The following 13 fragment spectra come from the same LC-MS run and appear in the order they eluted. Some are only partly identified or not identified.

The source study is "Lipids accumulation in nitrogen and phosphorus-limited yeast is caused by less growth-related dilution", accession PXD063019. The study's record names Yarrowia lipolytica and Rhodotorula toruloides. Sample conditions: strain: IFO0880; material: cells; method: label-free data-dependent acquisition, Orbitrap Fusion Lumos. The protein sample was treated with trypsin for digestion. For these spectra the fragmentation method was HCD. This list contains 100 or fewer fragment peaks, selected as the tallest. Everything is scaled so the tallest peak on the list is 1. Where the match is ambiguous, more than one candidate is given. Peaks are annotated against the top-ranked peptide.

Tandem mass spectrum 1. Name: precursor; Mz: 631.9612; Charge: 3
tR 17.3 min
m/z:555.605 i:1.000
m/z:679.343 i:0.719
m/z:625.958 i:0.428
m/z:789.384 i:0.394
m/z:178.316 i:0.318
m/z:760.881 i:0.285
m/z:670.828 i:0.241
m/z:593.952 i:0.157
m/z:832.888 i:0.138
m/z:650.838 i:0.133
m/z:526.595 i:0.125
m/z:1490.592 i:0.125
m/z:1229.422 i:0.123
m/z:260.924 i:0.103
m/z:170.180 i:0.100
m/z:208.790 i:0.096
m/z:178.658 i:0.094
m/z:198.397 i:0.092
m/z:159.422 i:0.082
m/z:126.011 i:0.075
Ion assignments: 650.84 = y14++, 679.34 = y15++, 760.88 = y16++, 789.38 = y17++, 832.89 = y18++, 555.61 = y18+++, 670.83 = y15-NH3++, 625.96 = precursor-H2O+++
Top candidate: GGDSGYGGGGGYGGRPRPGGR
Chance of being right: 90%
Elemental formula: C77H116N30O27 | Theoretical neutral mass: 1892.8626 Da | Bond coverage: 5 of 20 | Measured neutral mass: 1892.862 Da

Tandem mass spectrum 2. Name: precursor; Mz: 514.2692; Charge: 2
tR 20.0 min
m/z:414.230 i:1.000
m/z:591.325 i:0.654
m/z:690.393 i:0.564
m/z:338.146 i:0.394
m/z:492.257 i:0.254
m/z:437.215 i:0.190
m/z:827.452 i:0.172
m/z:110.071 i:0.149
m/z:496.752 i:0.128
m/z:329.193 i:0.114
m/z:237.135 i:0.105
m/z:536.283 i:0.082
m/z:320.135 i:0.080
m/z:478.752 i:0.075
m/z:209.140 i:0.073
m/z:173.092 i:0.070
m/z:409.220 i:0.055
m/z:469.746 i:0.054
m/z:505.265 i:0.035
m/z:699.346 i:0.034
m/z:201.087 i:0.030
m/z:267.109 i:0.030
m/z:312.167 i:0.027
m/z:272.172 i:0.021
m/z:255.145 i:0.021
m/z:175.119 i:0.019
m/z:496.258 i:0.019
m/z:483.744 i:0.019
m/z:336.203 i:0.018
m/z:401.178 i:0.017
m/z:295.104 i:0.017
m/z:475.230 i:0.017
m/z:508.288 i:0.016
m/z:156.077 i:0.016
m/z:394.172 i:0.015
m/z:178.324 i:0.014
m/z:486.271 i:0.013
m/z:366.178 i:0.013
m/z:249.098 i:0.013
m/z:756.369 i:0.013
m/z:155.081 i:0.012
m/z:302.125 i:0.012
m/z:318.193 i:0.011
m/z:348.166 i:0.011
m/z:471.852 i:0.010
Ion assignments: 175.12 = y1, 272.17 = y2, 329.19 = y3, 492.26 = y4, 591.33 = y5, 690.39 = y6, 827.45 = y7, 414.23 = y7++, 478.75 = y8++, 201.09 = b2, 338.15 = b3, 437.22 = b4, 536.28 = b5, 699.35 = b6, 756.37 = b7, 255.15 = y2-NH3, 312.17 = y3-NH3, 475.23 = y4-NH3, 469.75 = y8-H2O++, 320.14 = b3-H2O, 173.09 = a2, 409.22 = a4, 508.29 = a5, 505.27 = precursor-H2O++, 155.08 = GP internal, 209.14 = HV-CO internal, 237.14 = HV internal, 249.10 = EH-H2O internal, 267.11 = EH internal, 336.20 = HVV internal, 348.17 = EHV-H2O internal, 366.18 = EHV internal, 110.07 = Imm-H
Top candidate: AEHVVYGPR
Chance of being right: 99%
Elemental formula: C46H70N14O13 | Theoretical neutral mass: 1026.5247 Da | Bond coverage: 8 of 8 | Measured neutral mass: 1026.524 Da

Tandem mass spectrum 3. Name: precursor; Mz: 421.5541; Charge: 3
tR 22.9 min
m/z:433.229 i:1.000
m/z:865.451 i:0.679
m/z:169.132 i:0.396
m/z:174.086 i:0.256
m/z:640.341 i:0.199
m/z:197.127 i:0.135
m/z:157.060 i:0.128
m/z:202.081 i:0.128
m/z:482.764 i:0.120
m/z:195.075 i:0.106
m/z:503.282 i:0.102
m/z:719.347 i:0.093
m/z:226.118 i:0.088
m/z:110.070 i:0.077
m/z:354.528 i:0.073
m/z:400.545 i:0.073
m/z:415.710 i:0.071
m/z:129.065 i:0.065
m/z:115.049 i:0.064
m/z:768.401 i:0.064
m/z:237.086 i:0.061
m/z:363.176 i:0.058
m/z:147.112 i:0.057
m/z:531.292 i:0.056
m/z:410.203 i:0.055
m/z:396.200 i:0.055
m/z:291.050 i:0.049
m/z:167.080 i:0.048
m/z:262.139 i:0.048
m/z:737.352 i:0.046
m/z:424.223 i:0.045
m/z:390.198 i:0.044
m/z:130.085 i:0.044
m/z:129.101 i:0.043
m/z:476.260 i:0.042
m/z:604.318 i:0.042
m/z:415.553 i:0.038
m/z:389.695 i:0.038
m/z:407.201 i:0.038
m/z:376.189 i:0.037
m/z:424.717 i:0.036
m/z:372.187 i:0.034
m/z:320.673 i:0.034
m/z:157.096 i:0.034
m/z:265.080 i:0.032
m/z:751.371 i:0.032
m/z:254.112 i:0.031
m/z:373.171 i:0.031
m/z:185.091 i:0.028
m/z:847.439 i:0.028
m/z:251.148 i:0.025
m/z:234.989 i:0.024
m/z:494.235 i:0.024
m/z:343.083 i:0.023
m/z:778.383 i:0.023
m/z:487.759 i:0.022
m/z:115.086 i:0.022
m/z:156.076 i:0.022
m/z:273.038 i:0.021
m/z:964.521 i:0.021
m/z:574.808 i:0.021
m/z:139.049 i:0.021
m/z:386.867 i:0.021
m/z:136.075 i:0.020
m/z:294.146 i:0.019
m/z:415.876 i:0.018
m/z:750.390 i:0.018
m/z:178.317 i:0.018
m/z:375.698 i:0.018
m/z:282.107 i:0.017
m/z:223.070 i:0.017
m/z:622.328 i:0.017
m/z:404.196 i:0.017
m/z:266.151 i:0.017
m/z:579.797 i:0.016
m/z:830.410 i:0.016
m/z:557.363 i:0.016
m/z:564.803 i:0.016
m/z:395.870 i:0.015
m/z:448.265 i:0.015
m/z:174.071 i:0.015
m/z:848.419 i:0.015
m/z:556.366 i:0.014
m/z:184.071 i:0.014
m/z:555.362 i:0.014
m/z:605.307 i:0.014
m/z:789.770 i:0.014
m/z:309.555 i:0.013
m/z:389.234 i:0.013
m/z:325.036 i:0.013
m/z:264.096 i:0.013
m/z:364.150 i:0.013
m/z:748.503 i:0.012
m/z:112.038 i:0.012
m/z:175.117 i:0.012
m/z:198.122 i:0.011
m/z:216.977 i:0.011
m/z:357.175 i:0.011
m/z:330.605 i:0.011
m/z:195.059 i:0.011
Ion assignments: 147.11 = y1, 262.14 = y2, 390.20 = y3, 503.28 = y4, 640.34 = y5, 320.67 = y5++, 768.40 = y6, 865.45 = y7, 433.23 = y7++, 964.52 = y8, 482.76 = y8++, 531.29 = y9++, 354.53 = y9+++, 574.81 = y10++, 202.08 = b2, 129.10 = y1-H2O, 130.09 = y1-NH3, 372.19 = y3-H2O, 373.17 = y3-NH3, 622.33 = y5-H2O, 750.39 = y6-H2O, 751.37 = y6-NH3, 375.70 = y6-H2O++, 376.19 = y6-NH3++, 847.44 = y7-H2O, 848.42 = y7-NH3, 424.22 = y7-H2O++, 424.72 = y7-NH3++, 184.07 = b2-H2O, 282.11 = b3-NH3, 605.31 = b6-H2O, 174.09 = a2, 415.55 = precursor-H2O+++, 415.88 = precursor-NH3+++, 157.10 = SP-CO internal, 167.08 = SP-H2O internal, 169.13 = PV-CO internal, 185.09 = SP internal, 197.13 = PV internal, 198.12 = PQ-CO internal, 226.12 = PQ internal, 251.15 = HL internal, 357.18 = LQD internal, 363.18 = PQH internal, 476.26 = PQHL internal, 494.24 = HLQD internal, 604.32 = PQHLQ internal, 719.35 = PQHLQD internal, 110.07 = Imm-H
Top candidate: NSPVPQHLQDK
Chance of being right: 99%
Elemental formula: C54H87N17O18 | Theoretical neutral mass: 1261.6415 Da | Bond coverage: 10 of 10 | Measured neutral mass: 1261.640 Da

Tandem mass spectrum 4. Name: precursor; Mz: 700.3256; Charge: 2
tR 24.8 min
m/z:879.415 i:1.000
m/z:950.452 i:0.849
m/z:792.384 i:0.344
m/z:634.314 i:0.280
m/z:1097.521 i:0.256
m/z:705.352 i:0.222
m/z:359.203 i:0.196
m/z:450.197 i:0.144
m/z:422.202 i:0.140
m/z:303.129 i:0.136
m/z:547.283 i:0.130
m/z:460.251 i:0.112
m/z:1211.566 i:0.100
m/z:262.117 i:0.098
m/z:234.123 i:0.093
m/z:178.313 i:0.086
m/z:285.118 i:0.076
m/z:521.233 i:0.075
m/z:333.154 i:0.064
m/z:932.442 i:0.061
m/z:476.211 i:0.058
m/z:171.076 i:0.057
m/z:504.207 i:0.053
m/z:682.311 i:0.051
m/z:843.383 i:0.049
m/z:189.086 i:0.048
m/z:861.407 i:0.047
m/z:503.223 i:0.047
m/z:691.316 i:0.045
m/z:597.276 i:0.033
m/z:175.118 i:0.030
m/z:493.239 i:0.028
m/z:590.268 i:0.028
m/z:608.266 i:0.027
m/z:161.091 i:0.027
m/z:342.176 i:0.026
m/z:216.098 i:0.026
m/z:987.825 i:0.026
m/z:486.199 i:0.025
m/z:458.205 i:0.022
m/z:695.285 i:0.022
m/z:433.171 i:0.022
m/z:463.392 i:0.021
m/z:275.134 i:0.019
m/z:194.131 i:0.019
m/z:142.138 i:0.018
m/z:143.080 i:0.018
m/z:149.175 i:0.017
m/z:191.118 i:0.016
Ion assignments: 175.12 = y1, 359.20 = y3, 460.25 = y4, 547.28 = y5, 634.31 = y6, 705.35 = y7, 792.38 = y8, 879.42 = y9, 950.45 = y10, 1097.52 = y11, 1211.57 = y12, 189.09 = b2, 303.13 = b3, 450.20 = b4, 521.23 = b5, 608.27 = b6, 342.18 = y3-NH3, 861.41 = y9-H2O, 932.44 = y10-H2O, 597.28 = y12-H2O++, 171.08 = b2-H2O, 285.12 = b3-H2O, 433.17 = b4-NH3, 503.22 = b5-H2O, 504.21 = b5-NH3, 161.09 = a2, 275.13 = a3, 422.20 = a4, 493.24 = a5, 691.32 = precursor-H2O++, 216.10 = TN internal, 234.12 = NF-CO internal, 262.12 = NF internal, 333.15 = NFA internal
Top candidate: STNFASSASSTPSR
Chance of being right: 99%
Elemental formula: C56H90N18O24 | Theoretical neutral mass: 1398.6375 Da | Bond coverage: 11 of 13 | Measured neutral mass: 1398.637 Da

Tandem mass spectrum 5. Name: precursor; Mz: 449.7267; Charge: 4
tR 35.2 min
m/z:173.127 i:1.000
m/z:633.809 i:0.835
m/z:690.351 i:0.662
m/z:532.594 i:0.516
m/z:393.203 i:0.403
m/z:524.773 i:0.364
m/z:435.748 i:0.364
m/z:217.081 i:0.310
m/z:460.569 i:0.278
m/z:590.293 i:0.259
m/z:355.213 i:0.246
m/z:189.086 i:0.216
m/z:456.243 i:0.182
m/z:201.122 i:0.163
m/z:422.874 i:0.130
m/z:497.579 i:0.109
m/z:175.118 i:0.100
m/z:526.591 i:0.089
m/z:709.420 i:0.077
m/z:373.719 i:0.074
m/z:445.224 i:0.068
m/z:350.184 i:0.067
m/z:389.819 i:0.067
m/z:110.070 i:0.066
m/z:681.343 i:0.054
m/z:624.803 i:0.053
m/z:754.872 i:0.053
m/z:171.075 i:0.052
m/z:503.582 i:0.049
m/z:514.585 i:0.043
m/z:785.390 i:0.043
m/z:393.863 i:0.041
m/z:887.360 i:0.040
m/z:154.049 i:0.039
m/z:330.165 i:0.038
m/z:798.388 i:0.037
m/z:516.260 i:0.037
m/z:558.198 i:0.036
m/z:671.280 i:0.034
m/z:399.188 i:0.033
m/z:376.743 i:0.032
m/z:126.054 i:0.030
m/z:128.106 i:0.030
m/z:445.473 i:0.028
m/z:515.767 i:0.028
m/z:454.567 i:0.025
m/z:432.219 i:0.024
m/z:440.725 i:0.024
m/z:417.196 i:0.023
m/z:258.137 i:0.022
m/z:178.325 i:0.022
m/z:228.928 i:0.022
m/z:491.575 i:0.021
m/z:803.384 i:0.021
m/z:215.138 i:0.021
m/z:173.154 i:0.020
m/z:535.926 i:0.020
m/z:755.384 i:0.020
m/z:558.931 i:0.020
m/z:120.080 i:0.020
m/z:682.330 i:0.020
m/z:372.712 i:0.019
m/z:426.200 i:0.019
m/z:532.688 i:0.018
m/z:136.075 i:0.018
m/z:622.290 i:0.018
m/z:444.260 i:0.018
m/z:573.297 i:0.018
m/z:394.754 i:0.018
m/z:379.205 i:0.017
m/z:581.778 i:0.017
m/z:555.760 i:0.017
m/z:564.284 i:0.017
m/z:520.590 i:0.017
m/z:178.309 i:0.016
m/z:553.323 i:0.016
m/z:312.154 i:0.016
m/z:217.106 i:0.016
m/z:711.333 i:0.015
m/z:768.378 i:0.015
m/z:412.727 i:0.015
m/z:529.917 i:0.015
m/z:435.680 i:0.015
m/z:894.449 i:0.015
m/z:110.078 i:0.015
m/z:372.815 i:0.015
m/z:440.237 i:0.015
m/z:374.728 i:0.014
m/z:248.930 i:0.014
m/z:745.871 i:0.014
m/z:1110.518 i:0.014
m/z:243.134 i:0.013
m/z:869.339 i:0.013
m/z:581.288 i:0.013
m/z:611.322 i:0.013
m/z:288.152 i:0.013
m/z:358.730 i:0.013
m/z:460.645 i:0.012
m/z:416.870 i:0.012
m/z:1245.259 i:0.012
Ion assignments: 175.12 = y1, 709.42 = y6, 355.21 = y6++, 412.73 = y7++, 456.24 = y8++, 524.77 = y9++, 350.18 = y9+++, 590.29 = y10++, 393.86 = y10+++, 633.81 = y11++, 422.87 = y11+++, 690.35 = y12++, 460.57 = y12+++, 754.87 = y13++, 503.58 = y13+++, 798.39 = y14++, 532.59 = y14+++, 201.12 = b2, 288.15 = b3, 417.20 = b4, 894.45 = y8-NH3, 515.77 = y9-H2O++, 516.26 = y9-NH3++, 581.29 = y10-H2O++, 581.78 = y10-NH3++, 624.80 = y11-H2O++, 681.34 = y12-H2O++, 745.87 = y13-H2O++, 399.19 = b4-H2O, 173.13 = a2, 445.22 = precursor-H2O++++, 445.47 = precursor-NH3++++, 189.09 = SE-CO internal, 215.14 = EL-CO internal, 217.08 = SE internal, 243.13 = EL internal, 312.15 = LSE-H2O internal, 330.17 = LSE internal, 379.21 = LGAH internal, 110.07 = Imm-H
Top candidate: SLSELSMHSDLGAHRR
Chance of being right: 99%
Elemental formula: C73H122N26O25S | Theoretical neutral mass: 1794.8795 Da | Bond coverage: 10 of 15 | Measured neutral mass: 1794.878 Da

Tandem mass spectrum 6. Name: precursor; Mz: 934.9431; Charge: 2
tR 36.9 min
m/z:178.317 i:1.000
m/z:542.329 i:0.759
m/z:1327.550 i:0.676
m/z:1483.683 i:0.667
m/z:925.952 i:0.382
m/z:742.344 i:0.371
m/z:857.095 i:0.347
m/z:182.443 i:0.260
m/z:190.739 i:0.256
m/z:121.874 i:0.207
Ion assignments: 542.33 = y5, 1483.68 = y12, 742.34 = y12++, 1327.55 = b11, 925.95 = precursor-H2O++
Top candidate: ATVNPEDTC[+125.0477]RDPAVQK
Chance of being right: 60%
Other candidates: anything else (prob. 40%)
Measured neutral mass: 1867.872 Da

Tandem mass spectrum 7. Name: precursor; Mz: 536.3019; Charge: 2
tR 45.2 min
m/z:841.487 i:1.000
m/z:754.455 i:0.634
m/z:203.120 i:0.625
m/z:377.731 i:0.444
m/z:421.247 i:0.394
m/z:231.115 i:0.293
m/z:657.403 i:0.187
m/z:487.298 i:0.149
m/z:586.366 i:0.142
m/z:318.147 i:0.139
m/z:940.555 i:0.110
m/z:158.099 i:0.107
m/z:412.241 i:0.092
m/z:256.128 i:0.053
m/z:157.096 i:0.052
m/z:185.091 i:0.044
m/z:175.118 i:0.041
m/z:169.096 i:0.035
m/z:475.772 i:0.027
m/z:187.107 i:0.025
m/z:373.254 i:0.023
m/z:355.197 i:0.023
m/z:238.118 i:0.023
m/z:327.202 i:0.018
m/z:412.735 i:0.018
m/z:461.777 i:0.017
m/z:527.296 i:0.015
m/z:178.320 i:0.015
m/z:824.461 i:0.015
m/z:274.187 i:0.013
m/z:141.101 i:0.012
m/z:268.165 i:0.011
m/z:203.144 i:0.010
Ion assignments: 175.12 = y1, 274.19 = y2, 373.25 = y3, 487.30 = y4, 586.37 = y5, 657.40 = y6, 754.46 = y7, 377.73 = y7++, 841.49 = y8, 421.25 = y8++, 940.56 = y9, 231.12 = b2, 318.15 = b3, 824.46 = y8-NH3, 412.24 = y8-H2O++, 412.74 = y8-NH3++, 461.78 = y9-H2O++, 203.12 = a2, 527.30 = precursor-H2O++, 141.10 = PA-CO internal, 157.10 = SP-CO internal, 169.10 = PA internal, 185.09 = SP internal, 187.11 = VS internal, 238.12 = SPA-H2O internal, 256.13 = SPA internal, 268.17 = PAV internal, 355.20 = VSPA internal
Top candidate: MVSPAVNVVR
Chance of being right: 99%
Elemental formula: C46H82N14O13S | Theoretical neutral mass: 1070.5906 Da | Bond coverage: 9 of 9 | Measured neutral mass: 1070.589 Da

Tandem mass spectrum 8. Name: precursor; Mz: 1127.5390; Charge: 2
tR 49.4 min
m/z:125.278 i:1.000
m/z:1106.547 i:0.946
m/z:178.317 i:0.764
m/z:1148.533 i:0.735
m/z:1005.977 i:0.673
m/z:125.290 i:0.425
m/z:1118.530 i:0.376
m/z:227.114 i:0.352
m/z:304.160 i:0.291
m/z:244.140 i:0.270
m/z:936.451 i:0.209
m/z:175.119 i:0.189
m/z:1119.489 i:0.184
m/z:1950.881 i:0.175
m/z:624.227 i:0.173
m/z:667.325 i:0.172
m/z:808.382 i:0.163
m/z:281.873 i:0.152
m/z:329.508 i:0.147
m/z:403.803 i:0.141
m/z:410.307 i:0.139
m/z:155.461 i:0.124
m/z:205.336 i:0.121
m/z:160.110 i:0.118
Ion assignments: 175.12 = y1, 304.16 = y2, 1106.55 = y9, 1005.98 = y18++, 244.14 = b2, 936.45 = b9, 1148.53 = b11, 227.11 = b2-NH3, 1118.53 = precursor-H2O++
Top candidate: SRPPPGSEQPDLVQFGEEER
Chance of being right: 90%
Elemental formula: C96H148N28O35 | Theoretical neutral mass: 2253.0662 Da | Bond coverage: 5 of 19 | Measured neutral mass: 2253.063 Da

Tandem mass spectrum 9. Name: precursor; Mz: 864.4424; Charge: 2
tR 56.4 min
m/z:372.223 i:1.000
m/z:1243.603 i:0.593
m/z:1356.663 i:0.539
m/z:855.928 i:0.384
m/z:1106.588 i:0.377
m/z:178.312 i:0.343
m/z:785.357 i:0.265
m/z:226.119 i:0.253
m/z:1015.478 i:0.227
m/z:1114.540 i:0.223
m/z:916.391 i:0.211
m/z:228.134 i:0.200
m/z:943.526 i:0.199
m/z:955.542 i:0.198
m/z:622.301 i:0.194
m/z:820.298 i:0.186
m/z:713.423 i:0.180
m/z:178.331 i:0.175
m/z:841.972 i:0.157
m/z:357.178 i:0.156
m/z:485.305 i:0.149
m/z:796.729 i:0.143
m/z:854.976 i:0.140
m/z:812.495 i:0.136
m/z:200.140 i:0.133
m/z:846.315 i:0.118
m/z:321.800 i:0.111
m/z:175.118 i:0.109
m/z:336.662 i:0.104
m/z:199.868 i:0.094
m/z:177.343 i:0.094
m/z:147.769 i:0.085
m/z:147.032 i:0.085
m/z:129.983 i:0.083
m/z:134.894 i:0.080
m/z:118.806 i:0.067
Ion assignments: 372.22 = y3, 485.31 = y4, 713.42 = y6, 812.50 = y7, 943.53 = y8, 1106.59 = y9, 228.13 = b2, 357.18 = b3, 622.30 = b5, 785.36 = b6, 916.39 = b7, 1015.48 = b8, 1114.54 = b9, 1356.66 = b11, 200.14 = a2, 855.93 = precursor-NH3++, 226.12 = PQ internal
Top candidate: NLEQHYMVVELPQK
Chance of being right: 99%
Elemental formula: C77H122N20O23S | Theoretical neutral mass: 1726.8712 Da | Bond coverage: 9 of 13 | Measured neutral mass: 1726.870 Da

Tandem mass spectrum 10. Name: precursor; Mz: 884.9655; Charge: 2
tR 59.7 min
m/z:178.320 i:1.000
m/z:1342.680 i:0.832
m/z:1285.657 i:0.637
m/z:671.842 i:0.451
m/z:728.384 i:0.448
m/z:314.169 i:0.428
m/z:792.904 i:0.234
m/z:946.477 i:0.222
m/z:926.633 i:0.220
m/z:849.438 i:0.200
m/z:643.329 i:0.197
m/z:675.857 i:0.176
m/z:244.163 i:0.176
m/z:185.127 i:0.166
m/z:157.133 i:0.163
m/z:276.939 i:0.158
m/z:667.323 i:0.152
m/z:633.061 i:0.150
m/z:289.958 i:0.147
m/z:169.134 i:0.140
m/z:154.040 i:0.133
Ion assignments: 244.16 = y2, 946.48 = y8, 1285.66 = y11, 643.33 = y11++, 1342.68 = y12, 671.84 = y12++, 728.38 = y13++, 792.90 = y14++, 849.44 = y15++, 185.13 = b2, 314.17 = b3, 157.13 = a2
Top candidate: ALELGPELTEQMGRPK
Chance of being right: 90%
Elemental formula: C76H129N21O25S | Theoretical neutral mass: 1767.9189 Da | Bond coverage: 7 of 15 | Measured neutral mass: 1767.916 Da

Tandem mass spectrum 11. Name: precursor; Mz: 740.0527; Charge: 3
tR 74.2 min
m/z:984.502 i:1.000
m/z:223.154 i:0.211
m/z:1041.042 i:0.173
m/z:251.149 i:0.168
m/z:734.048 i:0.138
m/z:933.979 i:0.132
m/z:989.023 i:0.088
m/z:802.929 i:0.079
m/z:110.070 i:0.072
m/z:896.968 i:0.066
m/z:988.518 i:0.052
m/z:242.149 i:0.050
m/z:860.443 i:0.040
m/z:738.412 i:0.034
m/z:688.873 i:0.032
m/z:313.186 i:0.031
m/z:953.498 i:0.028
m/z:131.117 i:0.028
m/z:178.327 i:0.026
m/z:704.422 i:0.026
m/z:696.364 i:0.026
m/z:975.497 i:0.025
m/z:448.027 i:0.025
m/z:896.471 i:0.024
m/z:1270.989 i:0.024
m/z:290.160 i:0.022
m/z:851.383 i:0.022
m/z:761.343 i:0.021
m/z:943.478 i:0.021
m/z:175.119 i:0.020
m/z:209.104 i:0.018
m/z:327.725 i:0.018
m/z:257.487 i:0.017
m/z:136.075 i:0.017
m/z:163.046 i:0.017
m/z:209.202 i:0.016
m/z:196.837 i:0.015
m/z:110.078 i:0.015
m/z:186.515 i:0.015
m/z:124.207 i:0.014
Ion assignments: 175.12 = y1, 704.42 = y5, 688.87 = y12++, 738.41 = y13++, 802.93 = y14++, 860.44 = y15++, 933.98 = y16++, 984.50 = y17++, 1041.04 = y18++, 251.15 = b2, 975.50 = y17-H2O++, 223.15 = a2, 734.05 = precursor-H2O+++, 110.07 = Imm-H, 136.08 = Imm-Y
Top candidate: HITFDEVATLNAAMPYIRR
Chance of being right: 99%
Elemental formula: C99H156N28O28S | Theoretical neutral mass: 2217.1365 Da | Bond coverage: 9 of 18 | Measured neutral mass: 2217.136 Da

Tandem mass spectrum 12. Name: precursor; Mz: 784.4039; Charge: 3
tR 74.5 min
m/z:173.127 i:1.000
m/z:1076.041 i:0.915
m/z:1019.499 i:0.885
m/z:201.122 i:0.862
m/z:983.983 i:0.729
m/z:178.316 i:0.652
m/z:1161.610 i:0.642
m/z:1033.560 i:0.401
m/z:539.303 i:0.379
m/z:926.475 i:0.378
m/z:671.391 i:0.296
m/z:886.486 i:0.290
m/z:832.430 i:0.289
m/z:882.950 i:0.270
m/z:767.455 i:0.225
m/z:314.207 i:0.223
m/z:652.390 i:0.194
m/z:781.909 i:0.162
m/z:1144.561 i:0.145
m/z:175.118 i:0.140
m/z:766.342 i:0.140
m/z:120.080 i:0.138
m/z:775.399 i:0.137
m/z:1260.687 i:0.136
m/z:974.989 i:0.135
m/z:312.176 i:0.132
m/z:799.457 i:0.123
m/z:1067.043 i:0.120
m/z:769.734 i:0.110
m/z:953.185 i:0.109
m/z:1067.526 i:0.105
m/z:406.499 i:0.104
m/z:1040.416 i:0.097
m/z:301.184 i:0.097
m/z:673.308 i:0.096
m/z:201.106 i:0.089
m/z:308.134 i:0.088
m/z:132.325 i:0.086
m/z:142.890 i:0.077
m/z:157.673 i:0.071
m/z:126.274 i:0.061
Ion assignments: 175.12 = y1, 312.18 = y2, 539.30 = y5, 652.39 = y6, 799.46 = y7, 886.49 = y8, 1033.56 = y9, 1161.61 = y10, 1260.69 = y11, 781.91 = y14++, 832.43 = y15++, 882.95 = y16++, 926.48 = y17++, 983.98 = y18++, 1019.50 = y19++, 1076.04 = y20++, 201.12 = b2, 314.21 = b3, 1067.04 = y20-H2O++, 1067.53 = y20-NH3++, 173.13 = a2, 120.08 = Imm-F
Top candidate: TVIADSTTSNTVQFSFLGGIHR
Chance of being right: 99%
Elemental formula: C103H163N29O34 | Theoretical neutral mass: 2350.1917 Da | Bond coverage: 16 of 21 | Species: Rhodotorula toruloides | Measured neutral mass: 2350.190 Da

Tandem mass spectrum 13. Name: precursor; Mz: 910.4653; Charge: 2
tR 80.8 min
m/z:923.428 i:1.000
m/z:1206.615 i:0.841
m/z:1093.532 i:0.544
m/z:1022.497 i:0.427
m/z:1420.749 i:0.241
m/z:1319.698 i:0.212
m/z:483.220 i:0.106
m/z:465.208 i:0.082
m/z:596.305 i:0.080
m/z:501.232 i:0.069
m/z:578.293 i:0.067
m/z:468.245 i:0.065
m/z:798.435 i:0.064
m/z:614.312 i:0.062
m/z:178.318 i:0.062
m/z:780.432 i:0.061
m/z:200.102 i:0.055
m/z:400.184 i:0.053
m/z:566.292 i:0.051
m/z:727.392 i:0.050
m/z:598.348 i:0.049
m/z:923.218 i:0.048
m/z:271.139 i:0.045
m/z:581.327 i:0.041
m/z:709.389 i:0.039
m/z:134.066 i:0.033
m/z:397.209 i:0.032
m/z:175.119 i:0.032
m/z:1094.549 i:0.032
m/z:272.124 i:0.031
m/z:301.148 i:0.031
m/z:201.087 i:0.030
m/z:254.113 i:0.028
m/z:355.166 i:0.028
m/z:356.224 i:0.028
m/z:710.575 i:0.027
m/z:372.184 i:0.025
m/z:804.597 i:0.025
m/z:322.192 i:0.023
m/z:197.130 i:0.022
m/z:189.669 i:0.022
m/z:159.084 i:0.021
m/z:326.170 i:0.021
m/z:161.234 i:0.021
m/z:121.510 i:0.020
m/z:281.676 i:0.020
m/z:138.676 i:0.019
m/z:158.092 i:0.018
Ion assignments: 175.12 = y1, 566.29 = y4, 923.43 = y7, 1022.50 = y8, 1093.53 = y9, 1206.62 = y10, 1319.70 = y11, 1420.75 = y12, 201.09 = b2, 272.12 = b3, 400.18 = b4, 501.23 = b5, 614.31 = b6, 727.39 = b7, 798.44 = b8, 158.09 = y1-NH3, 254.11 = b3-H2O, 483.22 = b5-H2O, 596.31 = b6-H2O, 709.39 = b7-H2O, 780.43 = b8-H2O, 197.13 = VP internal, 200.10 = AQ internal, 271.14 = AAQ internal, 301.15 = AQT internal
Top candidate: EAAQTILAVPMEVYER
Chance of being right: 99%
Elemental formula: C80H130N20O26S | Theoretical neutral mass: 1818.9186 Da | Bond coverage: 10 of 15 | Measured neutral mass: 1818.916 Da